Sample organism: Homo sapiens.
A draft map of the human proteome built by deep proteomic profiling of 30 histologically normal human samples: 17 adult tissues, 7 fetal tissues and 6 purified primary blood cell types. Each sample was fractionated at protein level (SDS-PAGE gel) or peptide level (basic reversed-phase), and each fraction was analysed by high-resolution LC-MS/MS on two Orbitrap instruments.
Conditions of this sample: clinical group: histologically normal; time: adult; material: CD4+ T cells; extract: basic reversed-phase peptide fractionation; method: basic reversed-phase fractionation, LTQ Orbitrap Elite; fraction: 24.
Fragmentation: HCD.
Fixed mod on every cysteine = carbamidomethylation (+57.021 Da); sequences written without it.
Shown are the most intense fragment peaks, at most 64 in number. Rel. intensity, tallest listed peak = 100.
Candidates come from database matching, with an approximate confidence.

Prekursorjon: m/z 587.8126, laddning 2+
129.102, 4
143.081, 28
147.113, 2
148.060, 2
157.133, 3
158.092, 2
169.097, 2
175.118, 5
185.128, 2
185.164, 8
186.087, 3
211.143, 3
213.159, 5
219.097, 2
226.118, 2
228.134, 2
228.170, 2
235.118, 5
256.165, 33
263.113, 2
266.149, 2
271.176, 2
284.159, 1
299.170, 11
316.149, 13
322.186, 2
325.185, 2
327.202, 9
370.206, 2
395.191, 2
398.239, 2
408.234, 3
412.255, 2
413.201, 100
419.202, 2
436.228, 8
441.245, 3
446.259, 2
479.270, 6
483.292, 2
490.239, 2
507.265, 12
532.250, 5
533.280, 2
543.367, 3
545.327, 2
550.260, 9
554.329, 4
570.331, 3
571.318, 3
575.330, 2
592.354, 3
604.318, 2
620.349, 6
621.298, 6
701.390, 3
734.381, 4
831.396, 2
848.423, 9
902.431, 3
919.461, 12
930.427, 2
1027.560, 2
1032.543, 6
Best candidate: (+43.01)-VLANLAHPPAE, 99%
Theoretical neutral mass: 1173.6142 Da | Matched intensity: 76% | Backbone bonds with an ion: 10 of 10 | From protein: Protein-tyrosine kinase 2-beta (PTK2B, Q14289) | Organism: Homo sapiens | Measured neutral mass: 1173.611 Da
Fragment assignments:
129.102, 4 <none>
143.081, 28 <b1+>
147.113, 2 <none>
148.060, 2 <y1+>
157.133, 3 <internal LA-CO>
158.092, 2 <internal AN-CO>
169.097, 2 <internal PA>
175.118, 5 <none>
185.128, 2 <internal LA>
185.164, 8 <none>
186.087, 3 <internal AN>
211.143, 3 <none>
213.159, 5 <none>
219.097, 2 <y2+>
226.118, 2 <none>
228.134, 2 <internal NL>
228.170, 2 <a2+>
235.118, 5 <internal HP>
256.165, 33 <b2+>
263.113, 2 <none>
266.149, 2 <internal PPA>
271.176, 2 <none>
284.159, 1 <none>
299.170, 11 <internal LAN>
316.149, 13 <y3+>
322.186, 2 <internal LAH>
325.185, 2 <none>
327.202, 9 <b3+>
370.206, 2 <internal ANLA>
395.191, 2 <y4-H2O+>
398.239, 2 <none>
408.234, 3 <none>
412.255, 2 <internal LANL>
413.201, 100 <y4+>
419.202, 2 <none>
436.228, 8 <internal NLAH>
441.245, 3 <b4+>
446.259, 2 <none>
479.270, 6 <none>
483.292, 2 <none>
490.239, 2 <none>
507.265, 12 <none>
532.250, 5 <y5-H2O+>
533.280, 2 <none>
543.367, 3 <none>
545.327, 2 <none>
550.260, 9 <y5+>
554.329, 4 <b5+>
570.331, 3 <none>
571.318, 3 <none>
575.330, 2 <none>
592.354, 3 <none>
604.318, 2 <none>
620.349, 6 <none>
621.298, 6 <y6+>
701.390, 3 <none>
734.381, 4 <y7+>
831.396, 2 <y8-NH3+>
848.423, 9 <y8+>
902.431, 3 <y9-NH3+>
919.461, 12 <y9+>
930.427, 2 <none>
1027.560, 2 <b10+>
1032.543, 6 <y10+>